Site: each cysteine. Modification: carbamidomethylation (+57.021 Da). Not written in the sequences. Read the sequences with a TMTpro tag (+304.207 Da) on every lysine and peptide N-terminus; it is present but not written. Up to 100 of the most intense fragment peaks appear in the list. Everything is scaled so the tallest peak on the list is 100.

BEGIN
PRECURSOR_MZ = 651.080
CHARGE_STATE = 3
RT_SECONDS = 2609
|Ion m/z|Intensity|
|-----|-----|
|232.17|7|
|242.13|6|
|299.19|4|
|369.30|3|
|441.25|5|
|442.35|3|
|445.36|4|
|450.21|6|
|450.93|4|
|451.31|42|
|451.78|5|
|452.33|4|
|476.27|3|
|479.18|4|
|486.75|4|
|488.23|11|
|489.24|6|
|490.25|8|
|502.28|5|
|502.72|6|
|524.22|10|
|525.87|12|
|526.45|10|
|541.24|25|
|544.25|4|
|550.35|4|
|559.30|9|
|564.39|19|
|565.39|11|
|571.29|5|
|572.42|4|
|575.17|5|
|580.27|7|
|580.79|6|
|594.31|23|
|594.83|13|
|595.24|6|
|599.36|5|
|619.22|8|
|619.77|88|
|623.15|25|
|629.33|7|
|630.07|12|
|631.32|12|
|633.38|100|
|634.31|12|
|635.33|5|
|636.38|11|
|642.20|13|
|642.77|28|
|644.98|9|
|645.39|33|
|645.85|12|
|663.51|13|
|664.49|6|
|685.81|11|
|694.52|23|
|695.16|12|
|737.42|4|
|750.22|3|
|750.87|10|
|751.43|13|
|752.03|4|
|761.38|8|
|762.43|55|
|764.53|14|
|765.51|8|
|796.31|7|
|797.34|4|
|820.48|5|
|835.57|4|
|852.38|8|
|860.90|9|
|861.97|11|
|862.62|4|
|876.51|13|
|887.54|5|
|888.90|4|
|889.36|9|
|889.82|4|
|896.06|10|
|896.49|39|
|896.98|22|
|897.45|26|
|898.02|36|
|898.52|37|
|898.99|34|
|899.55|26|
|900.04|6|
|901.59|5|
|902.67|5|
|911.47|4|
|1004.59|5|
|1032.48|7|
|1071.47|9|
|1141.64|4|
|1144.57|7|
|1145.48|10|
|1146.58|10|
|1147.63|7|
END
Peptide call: KNQAHTVIK
Certainty: 0.99
Elemental formula: C69[13C]21H154N18[15N]6O22
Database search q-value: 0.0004
From protein: Translation initiation factor IF-3 (infC, A0ABY3WPP9)
Protein positions: 106-114
Organism: Streptomyces formicae
Neutral mass: 1950.218 Da
Residues whose order the peaks leave open: N2-Q3
Fragment matches: 451.31 -> y1+ | 490.25 -> b3++ | 525.87 -> b4++ | 564.39 -> y2+ | 594.31 -> b5++ | 644.98 -> b6++ | 663.51 -> y3+ | 664.49 -> y3+ M+1 | 694.52 -> b7++ | 737.42 -> b1+ | 751.43 -> b8++ | 764.53 -> y4+ | 765.51 -> y4+ M+1 | 901.59 -> y5+

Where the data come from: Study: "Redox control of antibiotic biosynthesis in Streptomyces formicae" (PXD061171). The sample was sourced from Streptomyces formicae. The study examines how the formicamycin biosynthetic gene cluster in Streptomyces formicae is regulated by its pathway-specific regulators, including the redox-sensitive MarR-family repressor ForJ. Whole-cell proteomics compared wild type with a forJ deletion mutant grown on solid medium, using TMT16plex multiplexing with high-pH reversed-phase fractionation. Sample details: material: whole-cell biomass; medium: SFM agar; time: 5 days growth. The digestion used trypsin. Run on Orbitrap Eclipse, fragmented with CID. Expect fragment mass errors of up to 0.5 m/z.